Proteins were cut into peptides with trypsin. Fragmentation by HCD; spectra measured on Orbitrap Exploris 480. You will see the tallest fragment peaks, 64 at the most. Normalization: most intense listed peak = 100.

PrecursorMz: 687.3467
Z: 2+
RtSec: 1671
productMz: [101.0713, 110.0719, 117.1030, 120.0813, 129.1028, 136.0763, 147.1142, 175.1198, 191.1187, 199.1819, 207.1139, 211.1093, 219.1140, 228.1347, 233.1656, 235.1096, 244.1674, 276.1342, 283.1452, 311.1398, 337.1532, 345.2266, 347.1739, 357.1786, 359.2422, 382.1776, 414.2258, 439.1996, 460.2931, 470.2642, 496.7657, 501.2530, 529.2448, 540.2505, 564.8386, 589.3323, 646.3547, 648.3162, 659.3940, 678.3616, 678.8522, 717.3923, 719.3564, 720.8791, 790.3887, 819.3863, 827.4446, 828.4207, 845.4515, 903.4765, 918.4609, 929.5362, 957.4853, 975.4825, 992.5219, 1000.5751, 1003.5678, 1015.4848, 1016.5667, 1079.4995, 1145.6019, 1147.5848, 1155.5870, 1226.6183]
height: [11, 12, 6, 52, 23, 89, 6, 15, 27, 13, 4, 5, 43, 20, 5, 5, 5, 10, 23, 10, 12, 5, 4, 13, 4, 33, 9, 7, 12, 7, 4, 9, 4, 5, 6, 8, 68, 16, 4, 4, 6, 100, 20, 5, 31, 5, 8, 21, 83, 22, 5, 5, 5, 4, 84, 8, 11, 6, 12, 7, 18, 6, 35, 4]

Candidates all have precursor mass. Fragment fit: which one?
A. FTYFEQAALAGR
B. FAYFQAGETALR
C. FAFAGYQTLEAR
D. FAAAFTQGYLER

Candidate B.

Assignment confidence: confident, 99%
Fragment ions: {"imm. Q": 101.0713, "imm. F": 120.0813, "imm. Y": 136.0763, "y1": 175.1198, "a2": 191.1187, "int(AY-CO)": 207.1139, "b2": 219.1140, "int(AY)": 235.1096, "int(FQ)": 276.1342, "int(YF-CO)": 283.1452, "int(YF)": 311.1398, "int(FQA)": 347.1739, "y3": 359.2422, "b3": 382.1776, "y8-H2O 2+": 414.2258, "int(YFQ)": 439.1996, "y4": 460.2931, "y9 2+": 496.7657, "a4": 501.2530, "b4": 529.2448, "y5": 589.3323, "y6": 646.3547, "y7": 717.3923, "y8-H2O": 827.4446, "y8-NH3": 828.4207, "y8": 845.4515, "y9": 992.5219, "y10": 1155.5870, "y11": 1226.6183}
Probable second peptide in the scan: VQELLAAGMDVAR (2+), giving b2 228.1347, y3 345.2266, b3 357.1786, b4 470.2642, y6 648.3162, y7 719.3564, y8 790.3887, y9 903.4765, y10 1016.5667, y11 1145.6019